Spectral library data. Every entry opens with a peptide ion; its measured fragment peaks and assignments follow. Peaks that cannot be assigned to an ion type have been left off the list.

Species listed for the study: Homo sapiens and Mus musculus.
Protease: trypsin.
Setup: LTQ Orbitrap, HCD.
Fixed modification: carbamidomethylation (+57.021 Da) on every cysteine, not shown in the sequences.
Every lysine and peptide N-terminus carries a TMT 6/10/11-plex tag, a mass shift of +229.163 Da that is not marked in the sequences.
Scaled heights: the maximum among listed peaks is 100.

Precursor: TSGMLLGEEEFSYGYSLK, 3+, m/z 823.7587
120.081 36 imm(F)
136.076 42 imm(Y)
159.076 7 internal-GE-28
187.071 23 internal-GE
230.170 56 cleaved tag
241.082 17 internal-EE-18
259.092 23 internal-EE
316.114 10 internal-GEE
331.217 7 b1
376.276 69 y1
475.271 15 b3
489.359 30 y2
576.391 53 y3
578.316 17 a4
606.311 73 b4
691.400 15 a5
719.395 100 b5
739.454 20 y4
796.475 49 y5
804.483 8 a6
832.478 58 b6
889.500 28 b7
959.538 12 y6
990.548 9 a8
1018.542 32 b8
1046.569 11 y7
1147.584 16 b9
1276.624 16 b10
Estimated probability: 99%

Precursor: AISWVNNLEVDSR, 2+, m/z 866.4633
158.092 9 y1-17
159.091 7 imm(W)
175.119 17 y1
201.122 3 internal-IS
228.134 3 internal-NL
229.093 6 internal-NN
230.170 68 cleaved tag
243.133 3 internal-LE
244.140 5 y2-18
245.124 10 y2-17
262.150 100 y2
273.212 26 a1
274.118 6 internal-SW
301.207 42 b1
342.177 3 internal-NNL
360.151 4 y3-17
377.178 3 y3
386.296 11 a2
414.291 23 b2
471.219 4 internal-NNLE
473.328 5 a3
476.245 8 y4
483.312 6 b3-18
501.322 28 b3
605.286 3 y5
659.406 13 a4
669.391 9 b4-18
687.401 25 b4
718.371 3 y6
786.469 16 b5
832.413 4 y7
900.512 11 b6
929.431 4 y8-17
946.455 8 y8
997.528 3 b7-17
1014.553 12 b7
1045.523 7 y9
1127.637 3 b8
1231.603 6 y10
1318.634 15 y11
1431.716 7 y12
Estimated probability: 99%

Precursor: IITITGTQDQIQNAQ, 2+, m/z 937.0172
147.076 29 y1
218.113 11 y2
230.169 100 cleaved tag
314.145 11 y3-18
315.259 19 a1
343.253 53 b1
456.337 45 b2
539.374 16 b3-18
557.384 70 b3
642.473 8 a4
652.458 20 b4-18
670.468 49 b4
771.515 38 b5
828.536 20 b6
929.584 17 b7
1172.669 17 b9
Estimated probability: 99%

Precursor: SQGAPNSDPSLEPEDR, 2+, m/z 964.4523
157.097 8 internal-PS-28
158.092 8 y1-17
167.081 4 internal-PS-18
175.118 63 y1
185.092 3 internal-PS
199.107 5 internal-EP-28
212.102 8 internal-PN
227.102 11 internal-EP
230.170 40 cleaved tag
273.118 8 y2-17
280.164 4 internal-PSL-18
289.207 6 a1
290.145 18 y2
298.176 3 internal-PSL
317.202 13 b1
342.129 6 internal-PED
414.161 14 internal-PNSD
417.266 7 a2
427.218 8 internal-PSLE
445.261 15 b2
474.287 6 a3
499.213 18 y4-17
502.282 32 b3
516.240 40 y4
545.324 28 a4
573.318 32 b4
645.281 3 y5
784.413 6 b6
871.444 3 b7
924.438 7 y8-18
925.422 4 y8-17
942.448 100 y8
969.442 3 b8-17
986.471 29 b8
1355.598 4 y12
Estimated probability: 90%

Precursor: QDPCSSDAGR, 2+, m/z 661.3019
112.087 3 imm(R-17)
133.043 3 imm(C(cam))
158.092 15 y1-17
175.119 24 y1
215.113 9 y2-17
230.095 4 internal-PC-28
230.170 32 cleaved tag
232.140 4 y2
258.090 9 internal-PC
272.087 2 internal-SSD-18
286.151 6 y3-17
290.098 2 internal-SSD
303.177 68 y3
330.233 15 a1
345.122 3 internal-PCS
358.228 21 b1
373.117 2 internal-DPC
401.177 3 y4-17
418.204 3 y4
432.155 2 internal-PCSS
450.128 2 internal-CSSD
456.228 2 b2-17
473.255 77 b2
505.236 3 y5
547.181 7 internal-PCSSD
570.307 3 b3
592.267 4 y6
702.343 4 a4
730.338 6 b4
752.297 3 y7
789.374 3 a5
799.359 2 b5-18
817.369 3 b5
831.339 8 y8-18
832.324 6 y8-17
849.350 100 y8
964.377 3 y9
1019.428 14 b7
Estimated probability: 99%

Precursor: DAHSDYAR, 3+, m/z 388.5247
110.072 91 imm(H)
112.087 3 imm(R-17)
136.076 33 imm(Y)
158.093 12 y1-17
175.072 1 internal-SD-28
175.119 33 y1
181.109 4 internal-AH-28
203.066 3 internal-SD
207.113 6 internal-YA-28
209.104 4 internal-AH
225.099 1 internal-HS
229.130 11 y2-17
230.171 23 cleaved tag
235.108 4 internal-YA
246.157 8 y2
251.103 8 internal-DY-28
277.151 5 b3(2+)
279.098 3 internal-DY
311.661 1 b4-18(2+)
320.667 2 b4(2+)
345.198 100 b1
348.120 1 internal-SDY-18
365.668 3 y6-18(2+)
366.130 5 internal-SDY
369.175 6 b5-18(2+)
378.181 4 b5(2+)
392.194 5 y3-17
409.221 32 y3
416.236 48 b2
507.222 2 y4-17
524.248 7 y4
525.300 2 a3
553.294 2 b3
593.269 2 y5-18
611.280 15 y5
Estimated probability: 99%